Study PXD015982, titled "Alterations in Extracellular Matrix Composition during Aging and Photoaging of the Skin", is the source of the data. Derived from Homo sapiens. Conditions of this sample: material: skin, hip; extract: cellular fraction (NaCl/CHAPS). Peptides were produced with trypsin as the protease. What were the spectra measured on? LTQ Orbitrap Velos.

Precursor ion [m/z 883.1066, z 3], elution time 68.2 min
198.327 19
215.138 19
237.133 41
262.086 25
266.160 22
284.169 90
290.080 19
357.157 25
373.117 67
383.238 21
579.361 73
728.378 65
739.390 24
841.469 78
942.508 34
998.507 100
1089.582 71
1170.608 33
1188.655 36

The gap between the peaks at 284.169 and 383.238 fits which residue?
Between the peaks lies a gap of 99.069, matching valine (V), for which the residue mass is 99.068.

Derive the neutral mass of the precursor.
Take the m/z, subtract 1.00728, multiply what remains by 3, and you get 2646.298 Da.

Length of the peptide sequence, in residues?
Residues: 23.

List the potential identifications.
KIEDELITFVC(cam)ETASATC(cam)PVVHK
How sure: confident, 99%

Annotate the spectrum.
215.138 internal IT, 237.133 internal VH, 262.086 internal TC(cam), 266.160 y2-H2O, 284.169 y2, 290.080 internal C(cam)E, 357.157 internal C(cam)PV, 383.238 y3, 579.361 y5, 728.378 b6, 739.390 y6, 841.469 b7, 942.508 b8, 998.507 y9, 1089.582 b9, 1170.608 y11, 1188.655 b10

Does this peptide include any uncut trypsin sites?
The sequence shows 1: after K1.

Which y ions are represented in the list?
y2, y3, y5, y6, y9 and y11.

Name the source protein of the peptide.
Collagen alpha-1(XIV) chain (COL14A1, Q05707), residues 1200 to 1222.